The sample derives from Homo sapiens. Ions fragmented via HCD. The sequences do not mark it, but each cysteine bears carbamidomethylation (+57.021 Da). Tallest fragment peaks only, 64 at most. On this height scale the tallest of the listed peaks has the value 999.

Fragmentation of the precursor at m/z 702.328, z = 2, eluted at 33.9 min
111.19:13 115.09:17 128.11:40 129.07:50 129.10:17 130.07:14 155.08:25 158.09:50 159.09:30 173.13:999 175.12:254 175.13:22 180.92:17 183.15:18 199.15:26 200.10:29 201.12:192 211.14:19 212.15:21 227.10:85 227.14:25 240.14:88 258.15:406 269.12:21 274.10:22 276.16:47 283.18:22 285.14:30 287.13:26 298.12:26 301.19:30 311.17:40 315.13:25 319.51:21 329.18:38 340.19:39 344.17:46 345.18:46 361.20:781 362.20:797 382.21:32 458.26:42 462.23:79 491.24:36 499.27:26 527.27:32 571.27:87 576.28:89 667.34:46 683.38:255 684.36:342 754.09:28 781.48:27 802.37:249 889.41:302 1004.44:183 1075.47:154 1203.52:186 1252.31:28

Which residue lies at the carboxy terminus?
Lysine, symbol K.

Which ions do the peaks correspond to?
int GA at 129.07; y_1-H2O+ at 129.10; Imm-W at 159.09; a_2+ at 173.13; int GAA at 200.10; b_2+ at 201.12; int PE at 227.10; b_3-H2O+ at 240.14; b_3+ at 258.15; int ADS at 274.10; y_2+ at 276.16; a_4+ at 301.19; b_4-H2O+ at 311.17; int GAAD at 315.13; b_4+ at 329.18; b_5-H2O+ at 382.21; y_3+ at 462.23; y_4+ at 576.28; y_6+ at 802.37; y_7+ at 889.41; y_8+ at 1004.44; y_9+ at 1075.47; y_11+ at 1203.52

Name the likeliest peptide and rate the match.
SIGAADSPENWEK [0.99]

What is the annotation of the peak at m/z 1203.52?
What appears at m/z 1203.52 is y_11+, namely the last 11 residues (GAADSPENWEK), charge 1+.

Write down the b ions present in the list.
b2, b3 and b4.

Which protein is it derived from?
Abasic site processing protein HMCES (HMCES, Q96FZ2), residues 154 to 166.